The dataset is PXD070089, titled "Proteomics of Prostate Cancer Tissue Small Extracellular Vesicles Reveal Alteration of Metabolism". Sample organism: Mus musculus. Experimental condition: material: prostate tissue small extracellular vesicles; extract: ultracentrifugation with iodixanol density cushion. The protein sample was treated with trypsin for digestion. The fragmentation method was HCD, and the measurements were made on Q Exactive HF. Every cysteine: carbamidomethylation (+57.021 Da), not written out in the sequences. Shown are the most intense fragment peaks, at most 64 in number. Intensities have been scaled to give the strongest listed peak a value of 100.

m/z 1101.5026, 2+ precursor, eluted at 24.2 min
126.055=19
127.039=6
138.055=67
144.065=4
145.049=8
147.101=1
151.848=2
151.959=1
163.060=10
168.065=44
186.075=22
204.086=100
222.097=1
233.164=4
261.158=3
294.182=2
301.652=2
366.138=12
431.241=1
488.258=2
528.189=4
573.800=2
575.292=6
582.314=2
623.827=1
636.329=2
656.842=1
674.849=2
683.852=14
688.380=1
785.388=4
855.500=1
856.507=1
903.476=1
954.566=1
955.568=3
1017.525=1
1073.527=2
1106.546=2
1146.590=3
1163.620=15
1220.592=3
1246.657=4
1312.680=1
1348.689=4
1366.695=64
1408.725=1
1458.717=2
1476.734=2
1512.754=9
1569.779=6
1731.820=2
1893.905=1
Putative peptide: IFTN[Glycan:HexNAc2Hex3Fuc1]ISGHFK (very likely, 90%)
Precursor mass error: +0.9 ppm; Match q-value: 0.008; Observed mass: 2200.991 Da
Peak assignments:
mz,ion
204.086,oxonium HexNAc
138.055,oxonium HexNAc fragment
1366.695,Y1
168.065,oxonium HexNAc-2H2O
186.075,oxonium HexNAc-H2O
1163.620,Y0
683.852,Y1++
366.138,oxonium HexHexNAc
1512.754,Y1+Fuc
1569.779,Y2
575.292,y5
144.065,oxonium HexNAc fragment
233.164,a2
528.189,oxonium Hex2HexNAc
785.388,y7-NH3
261.158,b2
488.258,y4
294.182,y2
582.314,Y0++
1731.820,Y3
688.380,y6
431.241,y3
1893.905,Y4
1017.525,b9
903.476,y8